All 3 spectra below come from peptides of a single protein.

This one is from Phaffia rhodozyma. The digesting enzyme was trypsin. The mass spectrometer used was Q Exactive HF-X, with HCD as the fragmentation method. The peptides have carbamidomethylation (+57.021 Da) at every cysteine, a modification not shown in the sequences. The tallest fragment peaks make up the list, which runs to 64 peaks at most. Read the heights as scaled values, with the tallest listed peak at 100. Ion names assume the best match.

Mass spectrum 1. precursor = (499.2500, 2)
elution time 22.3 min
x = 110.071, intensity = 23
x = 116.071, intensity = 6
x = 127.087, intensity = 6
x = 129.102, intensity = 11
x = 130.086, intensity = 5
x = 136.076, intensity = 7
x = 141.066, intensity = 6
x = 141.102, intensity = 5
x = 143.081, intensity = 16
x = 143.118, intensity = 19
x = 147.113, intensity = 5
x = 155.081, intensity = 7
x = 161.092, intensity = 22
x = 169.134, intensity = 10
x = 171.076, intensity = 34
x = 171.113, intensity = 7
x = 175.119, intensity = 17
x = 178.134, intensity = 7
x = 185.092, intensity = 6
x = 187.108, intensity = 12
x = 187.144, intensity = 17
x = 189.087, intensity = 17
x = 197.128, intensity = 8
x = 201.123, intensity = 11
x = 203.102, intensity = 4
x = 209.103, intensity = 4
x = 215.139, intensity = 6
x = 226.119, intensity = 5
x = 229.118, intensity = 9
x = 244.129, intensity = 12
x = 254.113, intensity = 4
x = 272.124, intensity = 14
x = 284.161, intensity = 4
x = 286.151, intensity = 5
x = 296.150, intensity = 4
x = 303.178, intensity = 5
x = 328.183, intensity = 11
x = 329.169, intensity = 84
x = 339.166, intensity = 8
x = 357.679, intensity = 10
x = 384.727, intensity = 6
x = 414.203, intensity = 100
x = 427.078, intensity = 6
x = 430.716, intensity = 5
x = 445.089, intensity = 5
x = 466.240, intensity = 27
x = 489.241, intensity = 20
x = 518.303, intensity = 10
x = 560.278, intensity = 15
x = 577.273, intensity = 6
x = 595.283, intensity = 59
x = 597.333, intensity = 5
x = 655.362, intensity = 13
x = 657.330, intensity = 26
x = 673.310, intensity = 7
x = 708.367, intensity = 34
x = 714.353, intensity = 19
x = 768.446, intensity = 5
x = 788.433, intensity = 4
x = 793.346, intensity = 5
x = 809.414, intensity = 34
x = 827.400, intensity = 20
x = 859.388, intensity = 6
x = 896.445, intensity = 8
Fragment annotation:
136.076,Imm-Y
161.092,a2+
171.076,b2-H2O+
175.119,y1+
189.087,b2+
272.124,b3-H2O+
286.151,y2-NH3+
303.178,y2+
466.240,y3+
577.273,y4-H2O+
595.283,y4+
708.367,y5+
809.414,y6+
896.445,y7+
Peptide: TSTIEYQR (secure)

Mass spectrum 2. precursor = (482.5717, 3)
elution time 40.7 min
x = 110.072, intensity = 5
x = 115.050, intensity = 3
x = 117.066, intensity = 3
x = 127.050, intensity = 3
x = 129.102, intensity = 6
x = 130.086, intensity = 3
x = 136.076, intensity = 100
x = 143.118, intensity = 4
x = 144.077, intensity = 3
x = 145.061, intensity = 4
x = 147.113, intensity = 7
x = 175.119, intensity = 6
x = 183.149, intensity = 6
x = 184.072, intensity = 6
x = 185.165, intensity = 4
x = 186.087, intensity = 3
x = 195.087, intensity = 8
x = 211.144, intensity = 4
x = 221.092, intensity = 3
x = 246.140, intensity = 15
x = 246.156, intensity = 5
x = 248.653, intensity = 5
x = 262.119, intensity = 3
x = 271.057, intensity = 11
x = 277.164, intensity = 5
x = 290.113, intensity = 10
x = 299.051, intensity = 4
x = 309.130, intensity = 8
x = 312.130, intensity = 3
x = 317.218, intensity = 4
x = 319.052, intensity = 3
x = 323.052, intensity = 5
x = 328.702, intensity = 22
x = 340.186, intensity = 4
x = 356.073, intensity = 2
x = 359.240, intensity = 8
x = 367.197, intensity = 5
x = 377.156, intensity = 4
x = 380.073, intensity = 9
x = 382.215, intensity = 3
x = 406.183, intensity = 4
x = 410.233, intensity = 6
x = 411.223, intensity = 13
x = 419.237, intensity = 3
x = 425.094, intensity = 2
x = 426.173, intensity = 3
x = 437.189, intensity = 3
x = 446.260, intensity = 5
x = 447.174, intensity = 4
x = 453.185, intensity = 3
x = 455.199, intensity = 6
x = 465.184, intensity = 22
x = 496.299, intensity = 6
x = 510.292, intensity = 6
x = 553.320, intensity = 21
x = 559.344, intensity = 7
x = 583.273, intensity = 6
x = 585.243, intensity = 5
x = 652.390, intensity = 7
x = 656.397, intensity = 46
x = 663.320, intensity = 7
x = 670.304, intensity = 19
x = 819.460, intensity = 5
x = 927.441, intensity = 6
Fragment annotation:
110.072,Imm-H
129.102,y1-H2O+
130.086,y1-NH3+
136.076,Imm-Y
147.113,y1+
195.087,b2+
309.130,b3+
367.197,y3+
406.183,b4+
583.273,y5+
663.320,b7+
670.304,y6+
927.441,y9+
Peptide: GHNPISGISSEGYK (secure)
Probably mixed in: GSYPIEAVK/2 at m/z 482.26, with b2+ 145.061, y3+ 317.218, y4+ 446.260, y5+ 559.344, y6+ 656.397, y7+ 819.460

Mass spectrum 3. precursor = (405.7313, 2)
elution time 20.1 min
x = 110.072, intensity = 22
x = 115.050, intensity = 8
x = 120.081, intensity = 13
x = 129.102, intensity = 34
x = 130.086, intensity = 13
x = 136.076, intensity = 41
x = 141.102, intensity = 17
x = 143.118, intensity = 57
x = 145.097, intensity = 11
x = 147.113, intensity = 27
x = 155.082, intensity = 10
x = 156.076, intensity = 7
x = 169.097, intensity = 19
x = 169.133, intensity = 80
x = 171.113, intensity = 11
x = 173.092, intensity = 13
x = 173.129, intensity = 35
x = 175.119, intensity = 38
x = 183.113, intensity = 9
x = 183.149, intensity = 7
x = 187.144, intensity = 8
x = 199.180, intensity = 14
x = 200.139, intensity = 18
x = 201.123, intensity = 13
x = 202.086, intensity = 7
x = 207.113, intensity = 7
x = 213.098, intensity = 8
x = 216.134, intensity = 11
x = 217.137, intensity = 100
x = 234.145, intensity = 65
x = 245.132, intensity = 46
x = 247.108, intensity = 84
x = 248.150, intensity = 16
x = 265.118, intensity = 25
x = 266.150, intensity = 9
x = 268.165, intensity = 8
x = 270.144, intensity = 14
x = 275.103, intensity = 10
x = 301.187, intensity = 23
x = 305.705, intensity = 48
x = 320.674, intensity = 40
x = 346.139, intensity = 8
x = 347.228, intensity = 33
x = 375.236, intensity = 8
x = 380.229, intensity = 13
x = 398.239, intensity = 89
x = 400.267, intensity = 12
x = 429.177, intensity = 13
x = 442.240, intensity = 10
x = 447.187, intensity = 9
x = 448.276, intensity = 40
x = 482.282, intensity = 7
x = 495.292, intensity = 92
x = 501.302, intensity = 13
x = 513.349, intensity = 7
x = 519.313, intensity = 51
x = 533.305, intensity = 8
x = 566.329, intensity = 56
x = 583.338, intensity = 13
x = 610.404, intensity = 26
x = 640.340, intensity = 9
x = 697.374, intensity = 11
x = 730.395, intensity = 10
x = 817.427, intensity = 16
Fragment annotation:
129.102,y1-H2O+
130.086,y1-NH3+
147.113,y1+
217.137,a2+
245.132,b2+
248.150,y5++
266.150,internal APP
301.187,y3+
380.229,y4-H2O+
398.239,y4+
495.292,y5+
566.329,y6+
697.374,y7+
Peptide: IMAPPPGK (secure)

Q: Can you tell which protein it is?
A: Cytochrome c oxidase, subunit IV/COX5b (A0A0F7SIN0).

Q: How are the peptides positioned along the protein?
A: IMAPPPGK (138-145), TSTIEYQR (146-153), GHNPISGISSEGYK (163-176).

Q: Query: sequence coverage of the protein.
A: 30 of 182 amino acid residues (16%).